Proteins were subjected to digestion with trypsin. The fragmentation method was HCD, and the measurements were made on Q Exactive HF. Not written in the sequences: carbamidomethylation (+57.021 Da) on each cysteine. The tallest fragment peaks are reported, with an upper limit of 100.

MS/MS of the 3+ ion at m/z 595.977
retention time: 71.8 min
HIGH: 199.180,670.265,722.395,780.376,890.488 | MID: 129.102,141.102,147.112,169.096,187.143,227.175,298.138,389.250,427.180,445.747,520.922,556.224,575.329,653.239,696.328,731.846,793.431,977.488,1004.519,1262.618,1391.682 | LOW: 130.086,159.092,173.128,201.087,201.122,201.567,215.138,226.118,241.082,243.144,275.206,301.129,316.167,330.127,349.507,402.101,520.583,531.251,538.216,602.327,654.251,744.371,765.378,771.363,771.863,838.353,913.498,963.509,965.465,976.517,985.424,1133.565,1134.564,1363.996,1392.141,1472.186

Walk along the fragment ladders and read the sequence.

At charge 3+, a precursor m/z of 595.977 gives a neutral mass of 1784.909 Da.

y ladder, read from the C-terminal end, beginning with water plus a proton (19.018):
y1 147.112: +128.094 = K
y2 275.206: +128.094 = K
y3 389.250: +114.044 = N
y4 575.329: +186.079 = W
y5 722.395: +147.066 = F
y6 793.431: +71.036 = A
y7 890.488: +97.057 = P
y8 1004.519: +114.031 = N
y9 1133.565: +129.046 = E
y10 1262.618: +129.053 = E
Mass difference, last y ion to MH+: 523.30 = an unassigned stretch

From these steps alone: [gap 523.30]EENPAFWNKK.

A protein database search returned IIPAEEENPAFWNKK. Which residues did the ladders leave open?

IIPAE weighs 523.301, for the gap of 523.30.
The peptide's calculated mass is 1784.910 Da.

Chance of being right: 0.99
Fragment matches:
mz,ion
147.112,y1
275.206,y2
389.250,y3
575.329,y4
722.395,y5
793.431,y6
890.488,y7
445.747,y7++
1004.519,y8
1133.565,y9
1262.618,y10
696.328,y11++
731.846,y12++
780.376,y13++
520.583,y13+++
227.175,b2
129.102,y1-H2O
130.086,y1-NH3
771.363,y13-H2O++
771.863,y13-NH3++
199.180,a2
141.102,int. PA-CO
169.096,int. PA
201.087,int. AE
243.144,int. NK
298.138,int. PAE
301.129,int. WN
316.167,int. PAF
330.127,int. AEE
427.180,int. PAEE
556.224,int. PAEEE
670.265,int. PAEEEN
159.092,Imm-W
520.922,y13+++ 13C
1134.564,y9 13C